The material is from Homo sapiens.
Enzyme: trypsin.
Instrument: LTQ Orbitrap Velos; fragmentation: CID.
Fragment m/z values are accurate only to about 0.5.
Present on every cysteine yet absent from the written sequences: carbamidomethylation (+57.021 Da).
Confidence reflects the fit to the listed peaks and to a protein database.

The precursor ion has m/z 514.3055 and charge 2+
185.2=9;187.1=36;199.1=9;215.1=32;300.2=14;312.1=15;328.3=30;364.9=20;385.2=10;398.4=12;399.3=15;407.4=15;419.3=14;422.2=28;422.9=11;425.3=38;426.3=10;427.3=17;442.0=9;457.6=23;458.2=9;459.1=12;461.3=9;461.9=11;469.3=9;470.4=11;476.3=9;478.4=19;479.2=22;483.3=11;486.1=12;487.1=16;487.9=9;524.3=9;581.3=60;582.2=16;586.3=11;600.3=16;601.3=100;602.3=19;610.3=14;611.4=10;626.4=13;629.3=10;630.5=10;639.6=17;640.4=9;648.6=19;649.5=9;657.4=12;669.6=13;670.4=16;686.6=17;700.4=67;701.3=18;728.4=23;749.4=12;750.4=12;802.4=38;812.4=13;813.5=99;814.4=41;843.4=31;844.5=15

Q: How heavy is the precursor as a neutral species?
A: Mass (neutral) 1026.596 Da, computed as (m/z − 1.00728) × 2.

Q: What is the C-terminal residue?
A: R (arginine).

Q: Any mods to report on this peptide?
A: Yes. Modification entry: a heavy SILAC label on R9.

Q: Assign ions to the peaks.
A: 185.2 [y1] | 187.1 [a2] | 215.1 [b2] | 300.2 [a3] | 328.3 [b3] | 385.2 [y3] | 407.4 [y7(2+)] | 427.3 [b4] | 601.3 [y5] | 602.3 [y5 iso1] | 700.4 [y6] | 701.3 [y6 iso1] | 813.5 [y7] | 814.4 [y7 iso1] | 843.4 [b8] | 844.5 [b8 iso1]

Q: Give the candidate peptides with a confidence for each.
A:
1) TLLVSEVTR(+10), 98%

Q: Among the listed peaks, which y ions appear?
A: y1, y3, y5, y6 and y7.

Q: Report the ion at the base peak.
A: That's y5 at m/z 601.3, in other words the last 5 residues (SEVTR), charge 1+.

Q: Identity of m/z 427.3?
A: m/z 427.3, ion b4, the first 4 residues (TLLV), charge 1+.

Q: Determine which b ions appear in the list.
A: b2, b3, b4 and b8.